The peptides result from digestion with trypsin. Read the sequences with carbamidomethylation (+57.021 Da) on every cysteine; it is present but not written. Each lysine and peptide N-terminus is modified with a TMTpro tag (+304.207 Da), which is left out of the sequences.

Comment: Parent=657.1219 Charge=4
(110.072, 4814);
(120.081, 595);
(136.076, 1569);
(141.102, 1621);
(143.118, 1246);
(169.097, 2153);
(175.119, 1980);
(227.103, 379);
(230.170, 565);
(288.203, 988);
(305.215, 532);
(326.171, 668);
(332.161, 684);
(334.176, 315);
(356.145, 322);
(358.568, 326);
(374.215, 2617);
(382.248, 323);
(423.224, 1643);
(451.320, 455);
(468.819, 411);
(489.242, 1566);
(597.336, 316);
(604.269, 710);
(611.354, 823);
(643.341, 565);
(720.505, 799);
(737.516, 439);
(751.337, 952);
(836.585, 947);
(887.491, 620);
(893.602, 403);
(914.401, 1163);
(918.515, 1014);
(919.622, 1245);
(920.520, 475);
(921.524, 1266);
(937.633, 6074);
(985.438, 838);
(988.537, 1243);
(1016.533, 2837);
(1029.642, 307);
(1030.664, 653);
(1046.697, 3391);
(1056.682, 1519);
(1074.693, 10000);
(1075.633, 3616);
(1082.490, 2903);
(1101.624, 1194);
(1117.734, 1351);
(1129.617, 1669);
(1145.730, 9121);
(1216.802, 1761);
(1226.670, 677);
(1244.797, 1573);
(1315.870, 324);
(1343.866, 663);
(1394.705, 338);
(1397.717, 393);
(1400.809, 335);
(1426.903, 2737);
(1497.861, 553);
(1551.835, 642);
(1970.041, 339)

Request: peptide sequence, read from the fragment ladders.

Neutral mass 2624.458 Da (precursor m/z 657.1219, 4+).

Reading the y ions from the C-terminus, with water plus a proton (19.018) as the start:
y1 175.119: +156.101 = R
y3 374.215: +199.096 = a gap that fits A + Q (order open)
y4 489.242: +115.027 = D
y5 604.269: +115.027 = maybe D
y6 751.337: +147.068 = F
y7 914.401: +163.064 = Y
y8 985.438: +71.037 = A
y9 1082.490: +97.052 = P
Last y ion to MH+: 1542.98 = a gap that this step does not resolve

b ions read from the N-terminal end; the starting point is a proton (1.007):
b1 737.516: +736.509 = K(+304.21) with the terminal +304.21
b2 836.585: +99.069 = V
b3 937.633: +101.048 = T
b4 1074.693: +137.060 = H
b5 1145.730: +71.037 = A
b6 1244.797: +99.067 = V
b7 1343.866: +99.069 = V

Between the cleavages of b 1343.866 and y 1082.490, by the precursor mass: 200.12 = a gap that fits L/I + S, or T + V (order open)

Reading, N- to C-terminus: KVTHAVV[gap 200.12]PAYF[gap 115.027]D[gap 199.096]R (unresolved stretches are given as masses).

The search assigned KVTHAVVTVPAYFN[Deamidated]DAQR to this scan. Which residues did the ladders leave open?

200.12: TV, 200.116 by calculation
115.027: N[Deamidated], 115.027 by calculation
199.096: AQ, 199.096 by calculation
The peptide's calculated mass is 2624.457 Da.

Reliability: 99%
Peak identities:
110.072  immonium H
120.081  immonium F
136.076  immonium Y
141.102  internal PA-CO
169.097  internal PA
175.119  y1+
305.215  whole tag
332.161  internal PAY
374.215  y3+
489.242  y4+
604.269  y5+
737.516  b1+
751.337  y6+
836.585  b2+
914.401  y7+
919.622  b3-H2O+
937.633  b3+
985.438  y8+
1046.697  a4+
1056.682  b4-H2O+
1074.693  b4+
1082.490  y9+
1117.734  a5+
1145.730  b5+
1216.802  a6+
1244.797  b6+
1315.870  a7+
1343.866  b7+
1426.903  b8-H2O+